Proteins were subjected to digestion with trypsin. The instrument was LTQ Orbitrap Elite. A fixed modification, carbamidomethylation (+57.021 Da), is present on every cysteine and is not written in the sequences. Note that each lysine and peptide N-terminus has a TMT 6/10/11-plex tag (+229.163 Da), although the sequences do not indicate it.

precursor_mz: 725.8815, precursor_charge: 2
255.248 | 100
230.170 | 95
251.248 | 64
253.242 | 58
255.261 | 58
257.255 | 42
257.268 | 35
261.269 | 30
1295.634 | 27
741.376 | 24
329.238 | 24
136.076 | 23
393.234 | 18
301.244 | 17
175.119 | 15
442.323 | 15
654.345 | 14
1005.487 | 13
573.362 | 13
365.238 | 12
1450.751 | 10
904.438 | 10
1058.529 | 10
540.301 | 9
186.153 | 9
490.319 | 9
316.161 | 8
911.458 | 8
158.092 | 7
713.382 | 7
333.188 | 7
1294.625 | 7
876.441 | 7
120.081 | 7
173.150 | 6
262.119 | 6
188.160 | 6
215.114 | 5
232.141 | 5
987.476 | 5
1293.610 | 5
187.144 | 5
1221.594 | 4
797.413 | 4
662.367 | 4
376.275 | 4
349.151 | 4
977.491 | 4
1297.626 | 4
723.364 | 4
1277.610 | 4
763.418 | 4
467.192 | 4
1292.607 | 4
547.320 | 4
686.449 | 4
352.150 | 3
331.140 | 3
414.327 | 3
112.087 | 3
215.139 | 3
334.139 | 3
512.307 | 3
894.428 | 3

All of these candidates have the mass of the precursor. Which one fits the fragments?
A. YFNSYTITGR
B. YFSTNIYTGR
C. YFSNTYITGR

A fits best. Matched b and y ions stand at 13 for A, 8 for B and 9 for C.

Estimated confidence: confident
Annotated peaks: 230.170 -> whole tag, 741.376 -> b(4)+, 136.076 -> imm(Y), 393.234 -> b(1)+, 175.119 -> y(1)+, 654.345 -> b(3)+, 1005.487 -> b(6)+, 365.238 -> a(1)+, 1450.751 -> p+, 904.438 -> b(5)+, 1058.529 -> y(9)+, 540.301 -> b(2)+, 316.161 -> y(3)-NH3+, 911.458 -> y(8)+, 158.092 -> y(1)-NH3+, 713.382 -> a(4)+, 333.188 -> y(3)+, 876.441 -> a(5)+, 120.081 -> imm(F), 215.114 -> y(2)-NH3+, 232.141 -> y(2)+, 987.476 -> b(6)-H2O+, 797.413 -> y(7)+, 349.151 -> internal-FNS, 977.491 -> a(6)+, 723.364 -> b(4)-H2O+, 547.320 -> y(5)+, 352.150 -> internal-SYT, 331.140 -> internal-FNS-H2O, 112.087 -> imm(R-NH3), 334.139 -> internal-SYT-H2O, 512.307 -> a(2)+, 894.428 -> y(8)-NH3+